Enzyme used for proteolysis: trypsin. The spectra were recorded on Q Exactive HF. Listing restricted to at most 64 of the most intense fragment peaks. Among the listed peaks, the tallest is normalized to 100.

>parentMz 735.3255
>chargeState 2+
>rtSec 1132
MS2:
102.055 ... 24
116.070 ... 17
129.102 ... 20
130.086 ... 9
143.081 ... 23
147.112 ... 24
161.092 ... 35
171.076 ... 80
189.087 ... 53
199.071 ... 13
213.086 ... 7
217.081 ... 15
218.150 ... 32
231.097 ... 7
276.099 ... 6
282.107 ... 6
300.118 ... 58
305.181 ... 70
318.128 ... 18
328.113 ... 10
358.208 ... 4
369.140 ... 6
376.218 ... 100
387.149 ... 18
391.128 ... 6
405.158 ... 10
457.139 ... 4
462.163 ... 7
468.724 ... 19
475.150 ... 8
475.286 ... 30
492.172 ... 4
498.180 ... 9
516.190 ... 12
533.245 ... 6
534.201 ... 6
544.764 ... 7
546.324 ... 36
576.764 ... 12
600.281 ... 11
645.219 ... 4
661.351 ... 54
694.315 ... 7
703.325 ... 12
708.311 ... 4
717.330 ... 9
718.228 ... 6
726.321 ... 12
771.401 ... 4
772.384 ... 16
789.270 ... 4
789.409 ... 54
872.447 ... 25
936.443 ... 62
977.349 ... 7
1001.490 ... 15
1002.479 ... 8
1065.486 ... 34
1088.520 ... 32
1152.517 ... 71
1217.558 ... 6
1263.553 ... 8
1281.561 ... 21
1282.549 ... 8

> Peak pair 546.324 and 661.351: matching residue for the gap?
The peaks are 115.027 apart, matching aspartate (D) with residue mass 115.027.

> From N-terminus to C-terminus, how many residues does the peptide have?
Number of residues: 14.

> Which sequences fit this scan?
- STESEM(ox)QDAVASAK 99%

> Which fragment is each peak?
102.06 = imm. E | 129.10 = y1-H2O | 130.09 = y1-NH3 | 147.11 = y1 | 161.09 = a2 | 171.08 = b2-H2O | 189.09 = b2 | 199.07 = internal-ES-H2O | 213.09 = internal-TE-H2O | 217.08 = internal-ES | 218.15 = y2 | 231.10 = internal-TE | 276.10 = internal-M(ox)Q | 300.12 = b3-H2O | 305.18 = y3 | 318.13 = b3 | 358.21 = y4-H2O | 376.22 = y4 | 387.15 = b4-H2O | 391.13 = internal-M(ox)QD | 405.16 = b4 | 462.16 = internal-M(ox)QDA | 468.72 = y9++ | 475.29 = y5 | 492.17 = internal-SEM(ox)Q | 516.19 = b5-H2O | 533.25 = y10++ | 534.20 = b5 | 544.76 = y11-CH4SO++ | 546.32 = y6 | 576.76 = y11++ | 661.35 = y7 | 703.33 = prec-CH4SO++ | 726.32 = prec-H2O++ | 771.40 = y8-H2O | 772.38 = y8-NH3 | 789.41 = y8 | 872.45 = y9-CH4SO | 936.44 = y9 | 977.35 = b9-H2O | 1001.49 = y10-CH4SO | 1065.49 = y10 | 1088.52 = y11-CH4SO | 1152.52 = y11 | 1217.56 = y12-CH4SO | 1263.55 = y12-H2O | 1281.56 = y12